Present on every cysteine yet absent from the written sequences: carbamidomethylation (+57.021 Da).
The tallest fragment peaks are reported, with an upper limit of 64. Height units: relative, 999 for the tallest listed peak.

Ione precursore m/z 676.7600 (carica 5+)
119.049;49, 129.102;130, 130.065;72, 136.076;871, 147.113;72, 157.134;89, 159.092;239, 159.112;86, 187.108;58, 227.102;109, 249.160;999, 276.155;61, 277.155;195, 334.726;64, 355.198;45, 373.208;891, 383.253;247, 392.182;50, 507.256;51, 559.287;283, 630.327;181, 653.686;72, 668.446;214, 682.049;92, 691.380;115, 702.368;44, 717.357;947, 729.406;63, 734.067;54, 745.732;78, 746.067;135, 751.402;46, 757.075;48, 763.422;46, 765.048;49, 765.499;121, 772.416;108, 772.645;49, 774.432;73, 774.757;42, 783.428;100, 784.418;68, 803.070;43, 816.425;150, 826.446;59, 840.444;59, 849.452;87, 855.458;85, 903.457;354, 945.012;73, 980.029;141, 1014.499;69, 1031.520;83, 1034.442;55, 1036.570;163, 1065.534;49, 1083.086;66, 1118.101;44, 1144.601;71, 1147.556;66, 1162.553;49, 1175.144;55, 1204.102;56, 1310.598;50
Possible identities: {"YIDENQDRYIKKLAKWVAIQSVSAWPEK isolated at M+1": 0.70, "YIDEN[Deamidated]QDRYIKKLAKWVAIQSVSAWPEK": 0.10, "YIDENQ[Deamidated]DRYIKKLAKWVAIQSVSAWPEK": 0.05, "none of these": 0.15}
Protein's organism: Homo sapiens | Precursor neutral mass: 3378.764 Da (M+1 peak)
Peak assignments under the best match: a2 = 249.160, y6 = 717.357, y3 = 373.208, imm. Y = 136.076, y8 = 903.457, y4 = 559.287, imm. W = 159.092, b2 = 277.155, y5 = 630.327, y7 = 816.425, b18+++ M+1 = 746.067, y1-H2O = 129.102, int. PE = 227.102, b19+++ = 783.428, y9 = 1031.520, b18+++ = 745.732, y1 = 147.113, y10 = 1144.601, y9-NH3 = 1014.499, y2 = 276.155, b13++ = 840.444, y3++ = 187.108, y9-H2O++ = 507.256, b3 = 392.182, b10 = 1310.598, y3-H2O = 355.198, b18++ = 1118.101

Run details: Sample from Homo sapiens. Proteolysis was carried out with trypsin. Precursors were fragmented using HCD.